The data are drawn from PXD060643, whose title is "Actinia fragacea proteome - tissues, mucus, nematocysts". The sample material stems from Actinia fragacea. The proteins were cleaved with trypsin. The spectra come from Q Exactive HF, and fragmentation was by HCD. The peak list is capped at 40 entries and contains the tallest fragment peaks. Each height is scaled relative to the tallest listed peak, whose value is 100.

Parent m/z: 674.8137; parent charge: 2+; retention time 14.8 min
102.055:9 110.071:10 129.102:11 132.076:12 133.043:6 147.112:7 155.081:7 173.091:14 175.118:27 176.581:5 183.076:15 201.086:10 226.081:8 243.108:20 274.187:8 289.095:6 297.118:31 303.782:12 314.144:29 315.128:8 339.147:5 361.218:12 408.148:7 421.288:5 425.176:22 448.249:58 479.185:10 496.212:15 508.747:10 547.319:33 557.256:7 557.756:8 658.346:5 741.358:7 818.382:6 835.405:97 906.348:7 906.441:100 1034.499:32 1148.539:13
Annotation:
mz,ion
175.118,y1
274.187,y2
361.218,y3
448.249,y4
547.319,y5
835.405,y7
906.441,y8
1034.499,y9
1148.539,y10
201.086,b2
315.128,b3
658.346,y6-NH3
818.382,y7-NH3
508.747,y9-H2O²⁺
183.076,b2-H2O
297.118,b3-H2O
425.176,b4-H2O
496.212,b5-H2O
102.055,a1
173.091,a2
243.108,NQ internal
289.095,C[Carbamidomethyl]Q internal
314.144,ANQ internal
133.043,immonium C(cam)
Shortlist:
  EANQAC[Carbamidomethyl]QVSSVR	almost certain
Formula: C52H89N19O21S; Theoretical neutral mass: 1347.6201 Da; Precursor error: -5.4 ppm; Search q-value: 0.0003; From protein: Programmed cell death 6-interacting protein-like (LOC116298363, A0A6P8IB78); Residues: 223-234; Residues whose order the peaks leave open: E1-A2, C6-Q7